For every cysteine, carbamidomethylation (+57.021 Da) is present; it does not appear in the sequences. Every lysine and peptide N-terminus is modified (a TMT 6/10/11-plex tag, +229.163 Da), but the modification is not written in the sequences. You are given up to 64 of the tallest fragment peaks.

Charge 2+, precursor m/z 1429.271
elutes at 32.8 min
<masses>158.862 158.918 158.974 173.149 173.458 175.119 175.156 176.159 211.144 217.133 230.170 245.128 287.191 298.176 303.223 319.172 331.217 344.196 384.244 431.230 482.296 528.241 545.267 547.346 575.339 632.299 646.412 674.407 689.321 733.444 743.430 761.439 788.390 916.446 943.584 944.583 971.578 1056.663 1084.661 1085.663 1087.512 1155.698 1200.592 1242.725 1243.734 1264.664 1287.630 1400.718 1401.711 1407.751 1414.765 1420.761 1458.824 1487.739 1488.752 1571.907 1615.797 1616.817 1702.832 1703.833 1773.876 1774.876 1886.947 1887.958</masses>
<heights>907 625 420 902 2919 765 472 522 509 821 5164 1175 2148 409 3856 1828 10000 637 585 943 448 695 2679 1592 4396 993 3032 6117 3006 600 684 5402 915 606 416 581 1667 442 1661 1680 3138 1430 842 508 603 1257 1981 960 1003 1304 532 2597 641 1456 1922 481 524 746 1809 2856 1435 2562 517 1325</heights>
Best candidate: TPFVSPLLASQSLSIGNQVGSPESGR
Probability correct: 99%
Close rivals: none
Mods: only the fixed ones
Formula: C122[13C]4H206N33[15N]O41
Monoisotopic mass: 2856.5184 Da
Intensity explained: 85%
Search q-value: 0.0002
Source protein: Acrosin-binding protein (ACRBP, Q8NEB7)
Observed mass: 2856.527 Da
Residues the ladder does not order: P2-F3, P6-L7, G16-N17, P22-E23, S24-G25
Peak assignments: 331.22 is b1 | 674.41 is b4 | 761.44 is b5 | 230.17 is cleaved tag | 575.34 is b3 | 303.22 is a1 | 1087.51 is y11 | 646.41 is a4 | 689.32 is y7 | 1703.83 is y17 M+1 | 545.27 is y5 | 1420.76 is parent-NH3 2+ | 1774.88 is y18 M+1 | 1287.63 is y13 | 1488.75 is y15 M+1 | 319.17 is y3 | 1702.83 is y17 | 1085.66 is b8 M+1 | 971.58 is b7 | 1084.66 is b8 | 547.35 is a3 | 1487.74 is y15 | 1773.88 is y18 | 1155.70 is b9 | 245.13 is int. PF | 1401.71 is y14 M+1 | 632.30 is y6 | 1400.72 is y14 | 431.23 is int. PFVS | 788.39 is y8 | 1200.59 is y12 | 217.13 is int. PF-CO | 175.12 is y1 | 528.24 is y5-NH3 | 743.43 is b5-H2O | 344.20 is int. PFV | 916.45 is y9 | 1243.73 is b10 M+1 | 733.44 is a5 | 1615.80 is y16 | 1886.95 is y19 | 211.14 is int. PL | 1242.73 is b10 | 482.30 is int. PLLAS | 1056.66 is a8 | 943.58 is a7 | 298.18 is int. SPL

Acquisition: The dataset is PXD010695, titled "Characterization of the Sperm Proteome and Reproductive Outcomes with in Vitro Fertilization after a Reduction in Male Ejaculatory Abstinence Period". The analysed material came from Homo sapiens. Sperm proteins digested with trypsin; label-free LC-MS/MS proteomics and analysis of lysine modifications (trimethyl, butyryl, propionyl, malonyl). Protease for the digest: trypsin. Mass spectrometer Orbitrap Fusion, fragmentation HCD.